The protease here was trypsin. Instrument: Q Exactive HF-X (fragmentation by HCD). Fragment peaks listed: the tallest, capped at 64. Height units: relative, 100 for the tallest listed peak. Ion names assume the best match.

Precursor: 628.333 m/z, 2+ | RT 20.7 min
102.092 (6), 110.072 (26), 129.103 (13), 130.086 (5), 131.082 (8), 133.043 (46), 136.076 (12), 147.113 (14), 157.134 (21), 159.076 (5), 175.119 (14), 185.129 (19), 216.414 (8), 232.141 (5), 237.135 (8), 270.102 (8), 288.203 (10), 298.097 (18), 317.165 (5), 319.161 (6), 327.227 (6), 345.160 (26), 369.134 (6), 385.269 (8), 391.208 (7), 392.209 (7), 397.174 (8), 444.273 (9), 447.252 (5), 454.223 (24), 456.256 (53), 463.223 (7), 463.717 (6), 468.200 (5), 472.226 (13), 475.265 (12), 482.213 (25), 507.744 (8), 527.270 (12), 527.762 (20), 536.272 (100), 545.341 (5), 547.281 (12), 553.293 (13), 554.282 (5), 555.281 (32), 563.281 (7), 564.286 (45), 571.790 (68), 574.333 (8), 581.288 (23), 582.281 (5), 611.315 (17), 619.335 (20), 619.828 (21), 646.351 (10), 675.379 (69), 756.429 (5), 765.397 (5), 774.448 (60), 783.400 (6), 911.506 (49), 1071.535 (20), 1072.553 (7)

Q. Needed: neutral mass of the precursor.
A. M = (m/z − 1.00728) × 2 = 1254.651 Da.

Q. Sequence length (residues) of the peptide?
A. 11 residues long.

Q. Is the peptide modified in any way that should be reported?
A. Yes. Present: carbamidomethylation on C3.

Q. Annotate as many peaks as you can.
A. 110.07: immonium H; 129.10: y1-H2O; 130.09: y1-NH3; 133.04: immonium C(cam); 147.11: y1; 157.13: a2; 185.13: b2; 237.14: int. HV; 270.10: int. C[+57.0215]H-CO; 298.10: int. C[+57.0215]H; 317.17: a3; 319.16: y3; 345.16: b3; 369.13: int. AC[+57.0215]H; 391.21: b7^2; 447.25: y8-H2O^2; 456.26: y8^2; 468.20: int. AC[+57.0215]HV; 475.27: y4; 527.27: y9-H2O^2; 527.76: y9-NH3^2; 536.27: y9^2; 553.29: a5; 555.28: b10^2; 563.28: b5-H2O; 571.79: y10^2; 574.33: y5; 581.29: b5; 675.38: y6; 756.43: y7-H2O; 774.45: y7; 911.51: y8; 1071.54: y9

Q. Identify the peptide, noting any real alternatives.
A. IAC[+57.0215]HVTVRGDK
Estimated probability: 99%
Alternatives: none in contention